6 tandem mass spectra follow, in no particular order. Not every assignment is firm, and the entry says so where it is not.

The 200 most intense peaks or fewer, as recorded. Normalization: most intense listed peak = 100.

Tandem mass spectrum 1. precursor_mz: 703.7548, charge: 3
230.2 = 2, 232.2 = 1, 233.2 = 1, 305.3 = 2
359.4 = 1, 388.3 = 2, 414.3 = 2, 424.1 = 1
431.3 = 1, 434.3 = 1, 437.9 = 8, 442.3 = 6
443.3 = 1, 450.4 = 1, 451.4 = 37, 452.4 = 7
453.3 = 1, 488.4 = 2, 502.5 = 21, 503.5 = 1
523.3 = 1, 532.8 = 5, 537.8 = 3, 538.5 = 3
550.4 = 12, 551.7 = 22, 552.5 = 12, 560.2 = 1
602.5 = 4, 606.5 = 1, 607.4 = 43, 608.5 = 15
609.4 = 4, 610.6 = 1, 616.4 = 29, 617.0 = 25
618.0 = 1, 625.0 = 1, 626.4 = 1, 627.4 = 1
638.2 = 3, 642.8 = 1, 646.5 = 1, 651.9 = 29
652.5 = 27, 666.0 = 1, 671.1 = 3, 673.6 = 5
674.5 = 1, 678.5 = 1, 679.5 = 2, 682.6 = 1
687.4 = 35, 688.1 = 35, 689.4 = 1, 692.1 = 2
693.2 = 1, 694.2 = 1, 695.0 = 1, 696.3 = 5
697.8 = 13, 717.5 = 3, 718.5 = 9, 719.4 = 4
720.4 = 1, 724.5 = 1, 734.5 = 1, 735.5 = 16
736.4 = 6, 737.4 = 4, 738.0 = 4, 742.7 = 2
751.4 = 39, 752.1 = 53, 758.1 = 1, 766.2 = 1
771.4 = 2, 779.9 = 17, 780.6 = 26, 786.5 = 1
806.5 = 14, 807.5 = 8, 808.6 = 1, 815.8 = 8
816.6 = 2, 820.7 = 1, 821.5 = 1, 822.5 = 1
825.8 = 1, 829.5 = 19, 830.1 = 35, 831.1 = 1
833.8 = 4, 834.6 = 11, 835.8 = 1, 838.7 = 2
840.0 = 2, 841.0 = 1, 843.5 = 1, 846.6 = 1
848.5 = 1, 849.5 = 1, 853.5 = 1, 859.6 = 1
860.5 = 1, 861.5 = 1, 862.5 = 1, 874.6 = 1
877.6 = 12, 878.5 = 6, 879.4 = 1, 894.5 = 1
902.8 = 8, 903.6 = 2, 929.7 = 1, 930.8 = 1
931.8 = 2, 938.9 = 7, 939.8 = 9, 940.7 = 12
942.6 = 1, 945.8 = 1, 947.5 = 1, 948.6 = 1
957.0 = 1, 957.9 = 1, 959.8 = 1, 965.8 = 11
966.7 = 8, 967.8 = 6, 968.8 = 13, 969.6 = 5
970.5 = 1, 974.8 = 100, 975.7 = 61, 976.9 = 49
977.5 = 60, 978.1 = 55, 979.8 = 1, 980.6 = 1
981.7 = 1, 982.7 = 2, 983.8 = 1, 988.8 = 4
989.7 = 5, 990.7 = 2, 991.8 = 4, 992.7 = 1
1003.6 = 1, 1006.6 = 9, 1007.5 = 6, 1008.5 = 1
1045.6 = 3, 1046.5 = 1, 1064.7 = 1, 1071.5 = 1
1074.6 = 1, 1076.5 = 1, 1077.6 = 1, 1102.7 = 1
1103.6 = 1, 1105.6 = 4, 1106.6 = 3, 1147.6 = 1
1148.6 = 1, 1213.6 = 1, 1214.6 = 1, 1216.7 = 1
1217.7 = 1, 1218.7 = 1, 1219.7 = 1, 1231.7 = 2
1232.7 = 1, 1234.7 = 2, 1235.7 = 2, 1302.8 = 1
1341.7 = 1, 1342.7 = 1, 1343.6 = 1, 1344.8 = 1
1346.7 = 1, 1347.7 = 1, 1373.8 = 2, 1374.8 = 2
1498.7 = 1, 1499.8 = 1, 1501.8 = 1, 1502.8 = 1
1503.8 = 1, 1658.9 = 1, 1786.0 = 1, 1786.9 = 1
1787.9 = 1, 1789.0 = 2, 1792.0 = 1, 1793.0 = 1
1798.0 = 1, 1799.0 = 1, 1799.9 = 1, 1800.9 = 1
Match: (+304.21)-HK(+304.21)EVEAAQ(+0.98)GVK(+304.21) (leaning); alternatively (+304.21)-HK(+304.21)EVEAAQGVK(+304.21) selected as M+1 (doubtful)
Either deamidation, or the instrument picked a heavier isotope.
What each peak is (best match): 437.9 (b_2^2), 442.3 (b_1), 443.3 (b_1 isotope), 451.4 (y_1), 452.4 (y_1 isotope), 502.5 (b_3^2), 550.4 (y_2), 551.7 (b_4^2), 607.4 (y_3), 608.5 (y_3 isotope), 616.4 (b_5^2), 651.9 (b_6^2), 687.4 (b_7^2), 697.8 (parent-18^3), 718.5 (y_4-18), 752.1 (b_8^2), 771.4 (b_9-18^2), 780.6 (b_9^2), 830.1 (b_10^2), 834.6 (y_10^2), 1373.8 (b_7), 1374.8 (b_7 isotope)

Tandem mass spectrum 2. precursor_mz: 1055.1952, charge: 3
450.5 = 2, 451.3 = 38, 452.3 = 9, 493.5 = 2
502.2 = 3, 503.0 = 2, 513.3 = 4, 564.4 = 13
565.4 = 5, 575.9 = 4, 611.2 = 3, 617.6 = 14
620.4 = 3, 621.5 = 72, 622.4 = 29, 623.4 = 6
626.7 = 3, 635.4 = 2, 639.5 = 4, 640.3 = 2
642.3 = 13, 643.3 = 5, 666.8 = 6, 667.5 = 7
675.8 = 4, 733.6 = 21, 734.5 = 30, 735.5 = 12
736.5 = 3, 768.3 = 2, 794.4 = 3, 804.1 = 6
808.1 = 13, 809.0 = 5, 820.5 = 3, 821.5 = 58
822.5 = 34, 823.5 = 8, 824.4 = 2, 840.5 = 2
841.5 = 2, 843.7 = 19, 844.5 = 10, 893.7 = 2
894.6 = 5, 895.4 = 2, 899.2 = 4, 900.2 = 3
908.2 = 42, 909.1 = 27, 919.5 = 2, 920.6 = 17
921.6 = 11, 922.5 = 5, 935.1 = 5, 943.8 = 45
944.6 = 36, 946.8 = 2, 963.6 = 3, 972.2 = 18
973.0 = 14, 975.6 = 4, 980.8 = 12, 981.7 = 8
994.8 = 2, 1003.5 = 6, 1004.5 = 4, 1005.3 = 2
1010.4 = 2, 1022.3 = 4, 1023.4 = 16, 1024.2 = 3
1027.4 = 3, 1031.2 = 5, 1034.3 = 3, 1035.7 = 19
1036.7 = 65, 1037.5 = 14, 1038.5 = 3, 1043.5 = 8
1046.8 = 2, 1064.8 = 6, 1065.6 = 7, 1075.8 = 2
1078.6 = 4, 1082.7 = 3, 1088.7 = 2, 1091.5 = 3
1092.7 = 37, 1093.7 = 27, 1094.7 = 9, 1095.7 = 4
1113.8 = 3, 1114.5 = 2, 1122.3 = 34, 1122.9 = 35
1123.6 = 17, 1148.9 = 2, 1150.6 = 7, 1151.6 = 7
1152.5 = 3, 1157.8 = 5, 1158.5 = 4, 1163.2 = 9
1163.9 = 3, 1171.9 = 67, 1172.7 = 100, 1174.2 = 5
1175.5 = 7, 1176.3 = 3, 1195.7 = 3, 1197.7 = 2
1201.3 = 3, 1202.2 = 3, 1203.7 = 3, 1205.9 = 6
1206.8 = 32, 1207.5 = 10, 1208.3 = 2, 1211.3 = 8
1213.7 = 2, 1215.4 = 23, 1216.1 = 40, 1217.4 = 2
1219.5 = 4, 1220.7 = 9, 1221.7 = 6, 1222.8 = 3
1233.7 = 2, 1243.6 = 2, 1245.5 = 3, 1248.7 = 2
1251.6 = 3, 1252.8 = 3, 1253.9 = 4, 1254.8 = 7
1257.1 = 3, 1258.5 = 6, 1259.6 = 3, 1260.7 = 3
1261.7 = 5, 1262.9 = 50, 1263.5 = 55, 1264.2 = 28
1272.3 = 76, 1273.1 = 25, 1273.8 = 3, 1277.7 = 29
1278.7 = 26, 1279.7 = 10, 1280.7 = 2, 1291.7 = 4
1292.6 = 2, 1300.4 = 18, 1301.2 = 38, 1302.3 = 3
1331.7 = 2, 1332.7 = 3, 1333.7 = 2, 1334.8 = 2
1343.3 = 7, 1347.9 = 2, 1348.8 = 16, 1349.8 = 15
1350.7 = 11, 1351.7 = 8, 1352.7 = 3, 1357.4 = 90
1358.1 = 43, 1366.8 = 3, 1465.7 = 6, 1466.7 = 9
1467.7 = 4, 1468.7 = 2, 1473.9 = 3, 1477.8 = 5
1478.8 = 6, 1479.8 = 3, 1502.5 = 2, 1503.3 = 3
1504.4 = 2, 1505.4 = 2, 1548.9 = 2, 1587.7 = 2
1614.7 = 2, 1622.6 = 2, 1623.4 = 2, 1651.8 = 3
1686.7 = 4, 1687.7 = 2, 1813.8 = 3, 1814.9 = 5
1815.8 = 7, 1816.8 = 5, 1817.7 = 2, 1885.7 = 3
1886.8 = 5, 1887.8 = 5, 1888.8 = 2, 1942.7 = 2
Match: (+304.21)-AHEPTYFTVDC(+45.99)AEAGQ(+0.98)GDVSIGIK(+304.21) (tentative)
What each peak is: 451.3 (y_1), 452.3 (y_1 isotope), 513.3 (b_2), 564.4 (y_2), 565.4 (y_2 isotope), 621.5 (y_3), 622.4 (y_3 isotope), 642.3 (b_3), 643.3 (b_3 isotope), 733.6 (b_10^2), 734.5 (y_4), 735.5 (y_4 isotope), 808.1 (b_11^2), 821.5 (y_5), 822.5 (y_5 isotope), 840.5 (b_5), 843.7 (b_12^2), 908.2 (b_13^2), 920.6 (y_6), 921.6 (y_6 isotope), 943.8 (b_14^2), 972.2 (b_15^2), 1003.5 (b_6), 1004.5 (b_6 isotope), 1035.7 (y_7), 1036.7 (b_16^2), 1092.7 (y_8), 1093.7 (y_8 isotope), 1122.9 (b_18^2), 1150.6 (b_7), 1171.9 (b_19^2), 1203.7 (y_9-18), 1215.4 (b_20^2), 1251.6 (b_8), 1252.8 (b_8 isotope), 1260.7 (y_10-18), 1272.3 (b_21^2), 1278.7 (y_10), 1279.7 (y_10 isotope), 1300.4 (b_22^2), 1349.8 (y_11), 1357.4 (b_23^2), 1465.7 (b_10), 1478.8 (y_12), 1479.8 (y_12 isotope), 1813.8 (y_15), 1814.9 (b_13), 1815.8 (b_13 isotope)

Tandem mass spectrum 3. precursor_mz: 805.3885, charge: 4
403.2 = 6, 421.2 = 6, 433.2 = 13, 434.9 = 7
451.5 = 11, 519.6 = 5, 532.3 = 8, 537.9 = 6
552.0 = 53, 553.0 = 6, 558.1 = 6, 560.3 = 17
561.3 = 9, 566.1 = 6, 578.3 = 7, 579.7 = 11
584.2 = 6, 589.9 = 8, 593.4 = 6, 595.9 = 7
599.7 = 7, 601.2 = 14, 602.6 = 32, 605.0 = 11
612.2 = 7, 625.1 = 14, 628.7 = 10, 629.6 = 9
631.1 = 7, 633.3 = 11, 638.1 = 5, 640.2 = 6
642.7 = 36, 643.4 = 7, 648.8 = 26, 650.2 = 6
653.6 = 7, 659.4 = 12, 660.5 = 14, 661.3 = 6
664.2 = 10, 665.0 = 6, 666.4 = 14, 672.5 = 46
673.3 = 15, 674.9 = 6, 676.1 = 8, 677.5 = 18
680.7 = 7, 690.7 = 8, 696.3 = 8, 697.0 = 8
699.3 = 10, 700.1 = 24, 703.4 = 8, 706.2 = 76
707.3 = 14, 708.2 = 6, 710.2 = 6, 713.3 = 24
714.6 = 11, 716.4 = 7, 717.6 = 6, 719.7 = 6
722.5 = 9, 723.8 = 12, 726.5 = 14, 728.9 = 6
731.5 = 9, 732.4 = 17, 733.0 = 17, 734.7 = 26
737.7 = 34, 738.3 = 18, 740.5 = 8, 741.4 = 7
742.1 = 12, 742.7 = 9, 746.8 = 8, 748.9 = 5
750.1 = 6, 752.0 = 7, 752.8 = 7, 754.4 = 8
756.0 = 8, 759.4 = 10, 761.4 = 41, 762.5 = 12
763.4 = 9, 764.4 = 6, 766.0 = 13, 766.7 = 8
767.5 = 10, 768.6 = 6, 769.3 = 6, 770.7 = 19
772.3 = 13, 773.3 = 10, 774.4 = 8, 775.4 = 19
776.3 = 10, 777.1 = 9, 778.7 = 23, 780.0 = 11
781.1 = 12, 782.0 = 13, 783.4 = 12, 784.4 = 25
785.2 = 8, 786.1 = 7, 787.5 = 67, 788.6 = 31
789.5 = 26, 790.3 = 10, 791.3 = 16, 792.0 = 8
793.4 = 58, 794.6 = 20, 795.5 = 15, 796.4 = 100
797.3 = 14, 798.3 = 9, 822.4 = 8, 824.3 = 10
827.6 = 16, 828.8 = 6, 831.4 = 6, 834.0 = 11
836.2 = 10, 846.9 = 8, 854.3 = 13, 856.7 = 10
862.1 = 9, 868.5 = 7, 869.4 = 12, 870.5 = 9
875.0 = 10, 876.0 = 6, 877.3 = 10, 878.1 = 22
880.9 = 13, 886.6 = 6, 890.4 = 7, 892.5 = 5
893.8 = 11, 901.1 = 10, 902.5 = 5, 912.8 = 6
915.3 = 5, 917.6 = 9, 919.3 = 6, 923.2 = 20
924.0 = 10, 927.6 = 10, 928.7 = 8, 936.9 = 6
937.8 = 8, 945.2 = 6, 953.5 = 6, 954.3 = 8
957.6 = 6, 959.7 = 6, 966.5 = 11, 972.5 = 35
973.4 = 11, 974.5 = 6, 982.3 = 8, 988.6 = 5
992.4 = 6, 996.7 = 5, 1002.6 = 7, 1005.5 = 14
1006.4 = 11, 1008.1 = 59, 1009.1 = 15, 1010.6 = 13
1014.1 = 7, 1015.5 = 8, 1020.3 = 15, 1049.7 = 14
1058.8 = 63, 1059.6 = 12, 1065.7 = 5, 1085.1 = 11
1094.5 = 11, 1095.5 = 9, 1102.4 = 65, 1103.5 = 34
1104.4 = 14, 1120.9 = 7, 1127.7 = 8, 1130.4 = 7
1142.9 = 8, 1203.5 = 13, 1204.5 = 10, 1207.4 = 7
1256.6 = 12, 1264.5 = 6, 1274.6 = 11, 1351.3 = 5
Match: (+304.21)-SADAGSQK(+304.21)DSDDSAATPQDETVEER selected as M+1 (confident)
What each peak is: 433.2 (y_3), 532.3 (y_4), 552.0 (y_9^2), 578.3 (b_3), 602.6 (y_10^2), 633.3 (y_5), 677.5 (b_8^2), 706.2 (b_5), 707.3 (b_5 isotope), 793.4 (b_6), 877.3 (y_7), 972.5 (b_14^2), 1005.5 (y_8), 1006.4 (y_8 isotope), 1008.1 (b_15^2), 1058.8 (b_16^2), 1102.4 (y_9), 1103.5 (y_9 isotope), 1203.5 (y_10), 1204.5 (y_10 isotope), 1256.6 (y_20^2 or y_11-18), 1274.6 (y_11)

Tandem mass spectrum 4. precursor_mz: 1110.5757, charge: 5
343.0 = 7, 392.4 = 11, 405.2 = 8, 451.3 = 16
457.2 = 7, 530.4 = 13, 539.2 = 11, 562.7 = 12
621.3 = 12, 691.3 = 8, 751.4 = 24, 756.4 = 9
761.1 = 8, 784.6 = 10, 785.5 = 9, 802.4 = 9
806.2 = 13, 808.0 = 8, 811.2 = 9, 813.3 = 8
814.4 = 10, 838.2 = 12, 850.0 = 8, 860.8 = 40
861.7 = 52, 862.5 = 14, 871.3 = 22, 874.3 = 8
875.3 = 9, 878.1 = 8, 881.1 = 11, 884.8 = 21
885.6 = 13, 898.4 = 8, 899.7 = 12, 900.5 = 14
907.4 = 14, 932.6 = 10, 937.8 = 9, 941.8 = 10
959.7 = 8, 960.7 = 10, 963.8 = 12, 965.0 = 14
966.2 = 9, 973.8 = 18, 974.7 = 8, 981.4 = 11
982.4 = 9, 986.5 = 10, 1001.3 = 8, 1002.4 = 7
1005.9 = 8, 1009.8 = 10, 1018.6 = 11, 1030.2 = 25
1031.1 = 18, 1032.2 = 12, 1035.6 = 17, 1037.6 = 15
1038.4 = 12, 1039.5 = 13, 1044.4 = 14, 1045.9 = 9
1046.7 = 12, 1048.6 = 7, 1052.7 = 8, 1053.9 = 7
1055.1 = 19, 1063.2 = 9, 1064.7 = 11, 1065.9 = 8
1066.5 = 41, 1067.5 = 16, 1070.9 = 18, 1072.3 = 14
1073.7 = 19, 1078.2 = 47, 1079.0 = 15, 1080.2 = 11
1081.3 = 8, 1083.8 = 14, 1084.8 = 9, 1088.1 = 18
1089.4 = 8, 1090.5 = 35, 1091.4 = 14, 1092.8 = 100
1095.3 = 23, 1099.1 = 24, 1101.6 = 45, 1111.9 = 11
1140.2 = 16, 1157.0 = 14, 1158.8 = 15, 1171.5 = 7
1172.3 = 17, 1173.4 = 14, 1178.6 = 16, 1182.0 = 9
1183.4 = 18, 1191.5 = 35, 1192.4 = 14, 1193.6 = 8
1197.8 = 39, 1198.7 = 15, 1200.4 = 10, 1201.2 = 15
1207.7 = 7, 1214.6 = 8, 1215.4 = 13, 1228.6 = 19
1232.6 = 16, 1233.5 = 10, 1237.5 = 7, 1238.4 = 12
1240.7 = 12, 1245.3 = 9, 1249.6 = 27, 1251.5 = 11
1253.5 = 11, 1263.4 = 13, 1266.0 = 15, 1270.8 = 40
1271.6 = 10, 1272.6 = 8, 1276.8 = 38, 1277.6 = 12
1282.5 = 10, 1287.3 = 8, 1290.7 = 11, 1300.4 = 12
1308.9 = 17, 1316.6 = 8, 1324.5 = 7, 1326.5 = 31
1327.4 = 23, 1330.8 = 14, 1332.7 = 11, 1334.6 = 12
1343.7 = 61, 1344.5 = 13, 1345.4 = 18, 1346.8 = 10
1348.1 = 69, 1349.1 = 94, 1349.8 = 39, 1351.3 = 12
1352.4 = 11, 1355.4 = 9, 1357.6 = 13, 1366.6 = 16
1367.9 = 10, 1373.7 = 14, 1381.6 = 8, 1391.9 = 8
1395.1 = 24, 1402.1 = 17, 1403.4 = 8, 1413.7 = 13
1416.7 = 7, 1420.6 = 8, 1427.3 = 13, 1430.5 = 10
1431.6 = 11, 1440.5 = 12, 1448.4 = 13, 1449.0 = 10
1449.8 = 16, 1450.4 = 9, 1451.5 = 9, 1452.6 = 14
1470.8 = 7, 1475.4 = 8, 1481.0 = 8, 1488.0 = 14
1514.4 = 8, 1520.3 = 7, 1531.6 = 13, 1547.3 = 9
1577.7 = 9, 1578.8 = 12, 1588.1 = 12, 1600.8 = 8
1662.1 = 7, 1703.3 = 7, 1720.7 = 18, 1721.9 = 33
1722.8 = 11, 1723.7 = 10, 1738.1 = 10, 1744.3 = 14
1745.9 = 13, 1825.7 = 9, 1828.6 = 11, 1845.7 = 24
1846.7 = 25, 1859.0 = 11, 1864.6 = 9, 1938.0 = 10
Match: (+304.21)-SFPDIEDEEK(+304.21)FLYGDEEEDLK(+304.21)AESVPK(+304.21)PLGSSESEVMR selected as M+1 (fairly confident)
What each peak is: 392.4 (b_1), 405.2 (y_3), 539.2 (b_2), 621.3 (y_5), 751.4 (b_4), 860.8 (y_13^2), 981.4 (y_9), 1030.2 (b_12^2), 1090.5 (b_7-18 or y_24^3), 1140.2 (b_14^2), 1191.5 (y_11), 1192.4 (y_11 isotope), 1197.8 (b_15^2), 1237.5 (b_8), 1276.8 (b_25^3), 1326.5 (y_19^2 or b_17^2), 1366.6 (b_9), 1449.0 (y_21^2 or b_19^2), 1481.0 (y_31^3), 1577.7 (y_23^2)

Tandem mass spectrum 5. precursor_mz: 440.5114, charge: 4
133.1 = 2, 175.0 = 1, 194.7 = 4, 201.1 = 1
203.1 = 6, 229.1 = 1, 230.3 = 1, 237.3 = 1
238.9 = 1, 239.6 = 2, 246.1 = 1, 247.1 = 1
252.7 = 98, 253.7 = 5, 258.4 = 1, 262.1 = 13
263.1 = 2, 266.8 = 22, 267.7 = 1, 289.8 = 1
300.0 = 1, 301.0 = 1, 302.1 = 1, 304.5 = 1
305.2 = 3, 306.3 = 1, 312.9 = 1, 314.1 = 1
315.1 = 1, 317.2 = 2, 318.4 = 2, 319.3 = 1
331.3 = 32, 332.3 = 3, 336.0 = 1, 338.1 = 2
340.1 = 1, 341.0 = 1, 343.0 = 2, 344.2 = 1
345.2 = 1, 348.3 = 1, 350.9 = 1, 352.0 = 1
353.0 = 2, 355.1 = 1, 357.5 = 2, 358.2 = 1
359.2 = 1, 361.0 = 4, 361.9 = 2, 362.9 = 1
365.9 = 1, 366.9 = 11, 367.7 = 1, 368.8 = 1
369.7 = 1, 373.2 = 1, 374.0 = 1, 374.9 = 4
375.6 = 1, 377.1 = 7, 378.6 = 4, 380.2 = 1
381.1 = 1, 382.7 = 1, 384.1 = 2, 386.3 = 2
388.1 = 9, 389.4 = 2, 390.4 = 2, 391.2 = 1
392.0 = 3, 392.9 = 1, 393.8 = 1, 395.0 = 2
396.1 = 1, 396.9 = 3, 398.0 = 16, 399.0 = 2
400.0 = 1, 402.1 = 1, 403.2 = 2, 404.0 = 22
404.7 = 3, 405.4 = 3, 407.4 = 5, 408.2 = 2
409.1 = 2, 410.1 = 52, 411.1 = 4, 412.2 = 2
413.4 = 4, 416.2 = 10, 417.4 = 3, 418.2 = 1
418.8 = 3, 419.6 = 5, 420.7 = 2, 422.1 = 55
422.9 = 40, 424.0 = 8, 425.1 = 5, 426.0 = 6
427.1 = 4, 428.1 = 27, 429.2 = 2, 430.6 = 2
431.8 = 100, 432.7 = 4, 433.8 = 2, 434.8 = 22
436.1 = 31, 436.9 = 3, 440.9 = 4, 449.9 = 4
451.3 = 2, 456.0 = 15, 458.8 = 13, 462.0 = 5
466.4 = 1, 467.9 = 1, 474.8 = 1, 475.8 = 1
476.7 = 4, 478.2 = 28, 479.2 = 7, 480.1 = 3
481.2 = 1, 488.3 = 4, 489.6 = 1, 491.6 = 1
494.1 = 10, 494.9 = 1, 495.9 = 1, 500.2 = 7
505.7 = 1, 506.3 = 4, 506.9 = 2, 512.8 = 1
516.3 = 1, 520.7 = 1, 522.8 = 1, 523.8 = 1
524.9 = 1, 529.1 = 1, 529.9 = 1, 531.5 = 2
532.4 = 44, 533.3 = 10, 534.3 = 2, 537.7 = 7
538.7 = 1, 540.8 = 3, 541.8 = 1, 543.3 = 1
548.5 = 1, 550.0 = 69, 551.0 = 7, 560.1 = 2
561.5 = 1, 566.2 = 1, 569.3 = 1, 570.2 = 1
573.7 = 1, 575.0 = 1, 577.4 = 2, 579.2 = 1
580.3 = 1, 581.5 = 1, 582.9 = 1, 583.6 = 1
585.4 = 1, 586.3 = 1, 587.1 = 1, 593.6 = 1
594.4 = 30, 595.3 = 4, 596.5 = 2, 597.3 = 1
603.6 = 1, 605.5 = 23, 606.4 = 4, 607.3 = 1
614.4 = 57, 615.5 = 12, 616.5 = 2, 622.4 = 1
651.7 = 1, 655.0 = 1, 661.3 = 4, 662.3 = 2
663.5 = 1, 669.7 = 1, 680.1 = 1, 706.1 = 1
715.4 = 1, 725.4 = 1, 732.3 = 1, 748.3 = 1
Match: K(+304.21)VESTK(+304.21)TDSR (leaning)
What each peak is: 262.1 (y_2), 266.8 (b_2^2), 331.3 (b_3^2), 366.9 (y_7^3), 377.1 (y_3), 410.1 (y_8^3), 416.2 (b_5-18^2), 428.1 (b_6^3), 436.1 (parent-18^4), 456.0 (y_5^2), 478.2 (y_4), 479.2 (y_4 isotope), 532.4 (b_2), 533.3 (b_2 isotope), 550.0 (y_7^2), 605.5 (y_8-18^2), 614.4 (y_8^2), 661.3 (b_3), 662.3 (b_3 isotope)

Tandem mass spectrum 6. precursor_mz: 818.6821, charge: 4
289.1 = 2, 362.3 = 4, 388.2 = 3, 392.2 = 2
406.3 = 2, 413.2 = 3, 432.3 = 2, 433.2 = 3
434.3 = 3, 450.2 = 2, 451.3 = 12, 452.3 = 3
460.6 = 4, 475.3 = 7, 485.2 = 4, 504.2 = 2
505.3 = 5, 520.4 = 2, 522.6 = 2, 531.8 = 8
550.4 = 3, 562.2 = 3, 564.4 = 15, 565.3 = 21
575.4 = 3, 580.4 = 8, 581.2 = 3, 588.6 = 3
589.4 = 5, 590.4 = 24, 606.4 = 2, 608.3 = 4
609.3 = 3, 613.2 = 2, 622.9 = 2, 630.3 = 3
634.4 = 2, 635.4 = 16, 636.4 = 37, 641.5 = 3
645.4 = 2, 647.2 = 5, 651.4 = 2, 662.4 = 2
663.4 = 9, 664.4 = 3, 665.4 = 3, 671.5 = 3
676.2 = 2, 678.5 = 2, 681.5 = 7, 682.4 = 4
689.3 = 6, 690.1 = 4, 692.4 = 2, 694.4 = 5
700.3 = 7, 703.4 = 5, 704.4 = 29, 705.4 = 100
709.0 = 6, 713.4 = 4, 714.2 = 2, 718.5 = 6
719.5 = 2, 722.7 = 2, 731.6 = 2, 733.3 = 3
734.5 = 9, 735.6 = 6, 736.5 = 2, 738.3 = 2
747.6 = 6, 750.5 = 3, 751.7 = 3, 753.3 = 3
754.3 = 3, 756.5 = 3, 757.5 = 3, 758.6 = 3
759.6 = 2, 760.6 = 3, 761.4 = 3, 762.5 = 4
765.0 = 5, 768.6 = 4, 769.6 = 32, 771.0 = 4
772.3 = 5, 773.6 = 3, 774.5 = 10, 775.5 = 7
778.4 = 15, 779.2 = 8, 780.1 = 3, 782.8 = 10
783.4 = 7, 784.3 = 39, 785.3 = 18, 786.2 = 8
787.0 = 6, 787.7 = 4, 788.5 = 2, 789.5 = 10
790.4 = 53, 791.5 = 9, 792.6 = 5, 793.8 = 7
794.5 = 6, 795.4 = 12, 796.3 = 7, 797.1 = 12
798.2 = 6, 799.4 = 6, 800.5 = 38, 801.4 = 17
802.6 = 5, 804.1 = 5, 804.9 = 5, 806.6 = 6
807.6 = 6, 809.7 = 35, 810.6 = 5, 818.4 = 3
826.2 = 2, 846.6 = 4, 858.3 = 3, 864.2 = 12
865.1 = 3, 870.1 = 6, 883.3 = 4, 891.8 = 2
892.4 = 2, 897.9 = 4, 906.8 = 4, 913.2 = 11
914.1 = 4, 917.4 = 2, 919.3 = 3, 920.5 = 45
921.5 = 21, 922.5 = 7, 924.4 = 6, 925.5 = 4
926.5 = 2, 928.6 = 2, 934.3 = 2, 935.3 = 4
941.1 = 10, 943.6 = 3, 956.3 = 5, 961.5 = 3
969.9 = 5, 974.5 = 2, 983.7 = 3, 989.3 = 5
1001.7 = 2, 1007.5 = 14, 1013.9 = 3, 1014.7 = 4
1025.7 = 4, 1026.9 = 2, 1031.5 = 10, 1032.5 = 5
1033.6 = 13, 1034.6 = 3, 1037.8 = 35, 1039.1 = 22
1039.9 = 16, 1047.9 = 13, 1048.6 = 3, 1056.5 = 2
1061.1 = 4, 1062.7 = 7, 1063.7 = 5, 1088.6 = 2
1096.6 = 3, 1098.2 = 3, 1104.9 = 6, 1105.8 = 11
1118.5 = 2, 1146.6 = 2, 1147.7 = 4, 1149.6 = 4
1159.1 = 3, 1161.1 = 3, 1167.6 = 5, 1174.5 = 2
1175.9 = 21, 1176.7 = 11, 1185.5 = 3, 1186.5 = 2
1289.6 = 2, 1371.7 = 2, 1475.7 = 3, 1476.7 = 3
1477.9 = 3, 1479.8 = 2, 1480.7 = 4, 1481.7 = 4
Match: (+304.21)-TSGLAGEPEGELSK(+304.21)EDHENTEK(+304.21) selected as M+2 (confident)
What each peak is: 406.3 (b_1), 451.3 (y_1), 452.3 (y_1 isotope), 550.4 (b_3), 580.4 (y_2), 581.2 (y_2 isotope), 635.4 (a_4), 663.4 (b_4), 681.5 (y_3), 682.4 (y_3 isotope), 734.5 (b_5), 735.6 (b_5 isotope), 778.4 (y_4-17 or y_15-18^3), 782.8 (b_17^3), 784.3 (y_15^3), 795.4 (y_4), 796.3 (y_4 isotope), 913.2 (y_10^2), 920.5 (b_7), 921.5 (b_7 isotope), 924.4 (y_5), 925.5 (y_5 isotope), 1047.9 (b_15^2), 1146.6 (b_9), 1175.9 (y_15^2)

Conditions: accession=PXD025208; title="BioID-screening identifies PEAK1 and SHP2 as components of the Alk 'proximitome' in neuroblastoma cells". The sample is from Homo sapiens. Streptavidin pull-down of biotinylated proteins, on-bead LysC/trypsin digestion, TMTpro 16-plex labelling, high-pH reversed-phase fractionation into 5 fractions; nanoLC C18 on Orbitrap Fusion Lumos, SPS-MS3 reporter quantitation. The protein sample was treated with trypsin for digestion. Acquisition: CID on Orbitrap Fusion Lumos. Expect fragment mass errors of up to 0.5 m/z.